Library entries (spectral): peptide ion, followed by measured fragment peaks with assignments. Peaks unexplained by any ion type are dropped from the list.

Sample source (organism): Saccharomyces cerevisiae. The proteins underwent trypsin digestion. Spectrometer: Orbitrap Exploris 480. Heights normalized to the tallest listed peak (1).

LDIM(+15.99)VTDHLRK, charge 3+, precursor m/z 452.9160
129.102 0.173 <y1-H2O>
130.087 0.097 <y1-NH3>
201.124 1.000 <a2>
229.119 0.444 <b2>
261.126 0.236 <internal IM(+15.99)>
303.215 0.208 <y2>
376.154 0.413 <internal DIM(+15.99)>
416.298 0.126 <y3>
434.756 0.120 <y7++>
476.274 0.480 <y8-CH4SO++>
499.267 0.114 <y8-H2O++>
508.272 0.520 <y8++>
532.815 0.229 <y9-CH4SO++>
553.356 0.597 <y4>
564.812 0.209 <y9++>
590.329 0.251 <y10-CH4SO++>
622.327 0.263 <y10++>
668.386 0.240 <y5>
769.428 0.958 <y6>
868.505 0.557 <y7>
Match confidence: 99%